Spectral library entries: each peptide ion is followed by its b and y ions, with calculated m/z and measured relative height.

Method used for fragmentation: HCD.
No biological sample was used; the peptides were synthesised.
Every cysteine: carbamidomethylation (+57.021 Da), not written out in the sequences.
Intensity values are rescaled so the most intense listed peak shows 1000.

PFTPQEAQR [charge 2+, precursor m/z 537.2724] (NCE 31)
175.119: 40 "y1+"
245.128: 420 "b2+"
346.176: 230 "b3+"
364.688: 170 "y6++"
374.215: 50 "y3+"
415.212: 70 "y7++"
503.257: 60 "y4+"
631.316: 70 "y5+"
728.369: 1000 "y6+"
829.416: 470 "y7+"
976.485: 200 "y8+"

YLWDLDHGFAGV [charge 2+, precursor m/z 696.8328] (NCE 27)
118.086: 70 "y1+"
175.108: 230 "y2+"
246.145: 100 "y3+"
277.155: 360 "b2+"
463.234: 20 "b3+"
500.730: 20 "b8++"
558.759: 160 "y10++"
574.264: 20 "b9++"
578.261: 40 "b4+"
587.294: 70 "y6+"
609.783: 20 "b10++"
615.301: 30 "y11++"
638.293: 30 "b11++"
702.321: 70 "y7+"
815.405: 130 "y8+"
930.432: 320 "y9+"
943.431: 80 "b7+"
1000.452: 70 "b8+"
1116.511: 1000 "y10+"
1147.521: 190 "b9+"
1218.558: 190 "b10+"
1229.595: 90 "y11+"
1275.579: 80 "b11+"

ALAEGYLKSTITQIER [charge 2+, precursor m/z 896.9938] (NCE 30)
175.119: 206 "y1+"
185.128: 294 "b2+"
256.166: 177 "b3+"
304.162: 59 "y2+"
385.208: 59 "b4+"
417.246: 59 "y3+"
442.230: 88 "b5+"
538.309: 59 "y9++"
545.304: 59 "y4+"
594.851: 59 "y10++"
605.293: 206 "b6+"
646.352: 206 "y5+"
676.383: 59 "y11++"
704.893: 235 "y12++"
718.377: 59 "b7+"
759.436: 118 "y6+"
769.415: 147 "y13++"
804.933: 323 "y14++"
860.484: 265 "y7+"
861.475: 177 "y15++"
933.504: 59 "b9+"
947.516: 1000 "y8+"
1075.611: 676 "y9+"
1188.695: 441 "y10+"
1351.758: 88 "y11+"
1408.779: 206 "y12+"
1537.822: 59 "y13+"
1608.859: 59 "y14+"

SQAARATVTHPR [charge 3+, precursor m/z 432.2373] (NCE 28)
175.119: 20 "y1+"
205.119: 20 "y3++"
216.098: 140 "b2+"
255.643: 40 "y4++"
272.172: 80 "y2+"
287.135: 10 "b3+"
343.683: 10 "b7++"
409.231: 60 "y3+"
504.789: 120 "y9++"
510.278: 120 "y4+"
540.307: 1000 "y10++"
604.336: 50 "y11++"
609.347: 30 "y5+"
686.358: 30 "b7+"
785.426: 20 "b8+"
886.474: 20 "b9+"

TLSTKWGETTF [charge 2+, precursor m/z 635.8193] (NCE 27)
166.086: 300 "y1+"
215.139: 450 "b2+"
267.134: 250 "y2+"
302.171: 50 "b3+"
368.182: 30 "y3+"
502.756: 10 "b9++"
531.314: 20 "b5+"
554.246: 20 "y5+"
717.393: 50 "b6+"
740.325: 100 "y6+"
774.414: 20 "b7+"
868.420: 90 "y7+"
903.457: 100 "b8+"
969.468: 130 "y8+"
1004.505: 120 "b9+"
1056.500: 1000 "y9+"
1105.552: 50 "b10+"